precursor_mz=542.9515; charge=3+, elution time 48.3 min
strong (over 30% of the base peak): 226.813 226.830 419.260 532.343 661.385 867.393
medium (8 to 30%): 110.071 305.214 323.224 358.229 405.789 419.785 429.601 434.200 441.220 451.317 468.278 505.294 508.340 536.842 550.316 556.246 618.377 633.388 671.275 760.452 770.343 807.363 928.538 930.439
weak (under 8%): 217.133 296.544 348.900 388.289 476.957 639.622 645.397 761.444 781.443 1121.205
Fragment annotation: [(441.220, "y3"), (556.246, "y4"), (671.275, "y5"), (770.343, "y6"), (867.393, "y7"), (434.200, "y7^2"), (419.260, "b1"), (532.343, "b2"), (661.385, "b3"), (760.452, "b4"), (633.388, "a3"), (110.071, "immonium H"), (305.214, "tag ion")]
Top hit: (+304.21)-NLEVPVDDHER
Match confidence: near certain
Mods: a TMTpro tag on the N-terminus; Elemental formula: C63[13C]7H112N18[15N]2O24; Monoisotopic mass: 1625.8334 Da; Mass error: -0.4 ppm; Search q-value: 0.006; Neutral mass: 1625.833 Da; Cleavage: one end was not made by the enzyme

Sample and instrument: Enzyme: trypsin. Recorded on Orbitrap Fusion Lumos.